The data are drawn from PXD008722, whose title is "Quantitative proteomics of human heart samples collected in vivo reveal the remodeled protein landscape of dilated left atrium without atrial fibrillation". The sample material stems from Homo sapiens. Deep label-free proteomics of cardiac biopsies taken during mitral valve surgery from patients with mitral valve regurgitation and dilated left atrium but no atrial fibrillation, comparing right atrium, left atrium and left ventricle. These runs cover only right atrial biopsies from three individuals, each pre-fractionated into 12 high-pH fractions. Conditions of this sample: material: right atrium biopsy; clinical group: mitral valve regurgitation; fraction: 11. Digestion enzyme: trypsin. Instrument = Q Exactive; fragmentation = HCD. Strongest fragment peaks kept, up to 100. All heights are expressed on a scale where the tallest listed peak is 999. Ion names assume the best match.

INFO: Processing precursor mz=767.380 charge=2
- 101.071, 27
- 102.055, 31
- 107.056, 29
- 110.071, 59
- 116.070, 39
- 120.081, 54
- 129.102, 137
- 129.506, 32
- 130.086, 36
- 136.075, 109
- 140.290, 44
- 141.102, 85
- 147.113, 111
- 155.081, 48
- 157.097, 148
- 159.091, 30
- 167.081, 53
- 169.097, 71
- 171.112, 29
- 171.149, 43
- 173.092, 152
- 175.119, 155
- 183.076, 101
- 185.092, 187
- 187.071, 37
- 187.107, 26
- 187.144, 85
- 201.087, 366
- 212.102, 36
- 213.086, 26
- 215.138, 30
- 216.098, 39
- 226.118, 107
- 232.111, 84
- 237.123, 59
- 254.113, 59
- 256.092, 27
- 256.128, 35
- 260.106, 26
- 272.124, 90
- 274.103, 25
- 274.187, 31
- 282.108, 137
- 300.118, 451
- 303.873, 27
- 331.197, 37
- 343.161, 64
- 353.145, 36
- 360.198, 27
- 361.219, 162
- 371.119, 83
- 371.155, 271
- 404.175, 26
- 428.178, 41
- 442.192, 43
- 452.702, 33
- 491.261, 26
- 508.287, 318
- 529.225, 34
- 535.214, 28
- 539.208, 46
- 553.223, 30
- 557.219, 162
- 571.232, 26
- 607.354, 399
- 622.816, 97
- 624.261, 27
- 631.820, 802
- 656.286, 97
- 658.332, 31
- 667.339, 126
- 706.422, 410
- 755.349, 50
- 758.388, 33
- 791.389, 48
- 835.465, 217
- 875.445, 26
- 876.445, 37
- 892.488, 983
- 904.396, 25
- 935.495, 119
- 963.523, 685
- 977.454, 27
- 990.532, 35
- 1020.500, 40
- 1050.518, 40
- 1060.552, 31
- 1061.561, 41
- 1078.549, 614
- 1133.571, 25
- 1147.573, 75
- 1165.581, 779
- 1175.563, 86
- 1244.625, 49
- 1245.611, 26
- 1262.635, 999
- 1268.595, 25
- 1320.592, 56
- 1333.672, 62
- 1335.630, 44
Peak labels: {"175.12": "y1", "274.19": "y2", "361.22": "y3", "508.29": "y4", "607.35": "y5", "706.42": "y6", "835.47": "y7", "892.49": "y8", "963.52": "y9", "1078.55": "y10", "1165.58": "y11", "1262.64": "y12", "631.82": "y12²⁺", "1333.67": "y13", "667.34": "y13²⁺", "201.09": "b2", "272.12": "b3", "571.23": "b6", "491.26": "y4-NH3", "1147.57": "y11-H2O", "1244.63": "y12-H2O", "1245.61": "y12-NH3", "622.82": "y12-H2O²⁺", "658.33": "y13-H2O²⁺", "183.08": "b2-H2O", "254.11": "b3-H2O", "553.22": "b6-H2O", "624.26": "b7-H2O", "102.06": "a1", "173.09": "a2", "141.10": "int AP-CO", "157.10": "int PS-CO", "167.08": "int PS-H2O", "169.10": "int AP", "185.09": "int PS", "187.07": "int DA", "187.11": "int SV", "256.09": "int SDA-H2O", "256.13": "int APS", "274.10": "int SDA", "282.11": "int PSD-H2O", "300.12": "int PSD", "371.16": "int APSD", "428.18": "int PSDAG", "557.22": "int PSDAGE", "120.08": "imm F"}
Candidates:
#1 EAAPSDAGEVVFSVR, 0.99
Modified residues: none | Theoretical neutral mass: 1532.7471 Da | Share of listed intensity explained: 79% | Cleavages seen: 13 of 14 | Protein: Obscurin (OBSCN, Q5VST9) | Location: 2798-2812 | Organism: Homo sapiens | Observed mass: 1532.745 Da | Residues whose order the peaks leave open: E1-A2